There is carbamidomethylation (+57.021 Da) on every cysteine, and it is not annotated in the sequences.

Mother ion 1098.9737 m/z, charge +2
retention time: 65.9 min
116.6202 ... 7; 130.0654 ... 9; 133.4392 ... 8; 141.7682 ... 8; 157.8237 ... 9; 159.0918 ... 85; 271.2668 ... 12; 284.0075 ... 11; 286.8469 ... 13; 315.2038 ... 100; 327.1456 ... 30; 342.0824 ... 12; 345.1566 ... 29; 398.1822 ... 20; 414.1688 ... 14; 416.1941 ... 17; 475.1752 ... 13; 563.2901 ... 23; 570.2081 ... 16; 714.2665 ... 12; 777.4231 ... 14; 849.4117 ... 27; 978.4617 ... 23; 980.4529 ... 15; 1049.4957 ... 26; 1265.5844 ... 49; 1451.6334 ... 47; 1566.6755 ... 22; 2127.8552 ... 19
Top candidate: ASWASENGETDAEGTQM(ox)TPAK, probability 90%
Modified residues: oxidation on M17
Monoisotopic mass: 2195.9277 Da
Precursor error: +2.3 ppm
Bonds covered: 9 of 20
Protein's organism: Homo sapiens
Residues whose order the peaks leave open: A1-W3, S5-N7, G8-E9, T10-D11, G14-Q16, M17-T18, P19-K21
Peak assignments: [(159.0918, "imm W"), (315.2038, "y3"), (327.1456, "b3-H2O"), (345.1566, "b3"), (398.1822, "b4-H2O"), (416.1941, "b4"), (563.2901, "y5"), (849.4117, "y8"), (978.4617, "y9"), (1049.4957, "y10"), (1265.5844, "y12"), (1451.6334, "y14")]

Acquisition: Material from Homo sapiens was analysed. Experimental condition: strain: HEK293T; material: cells; method: Q Exactive, data-dependent MS/MS. Digestion of the proteins employed trypsin. Frag. method: HCD.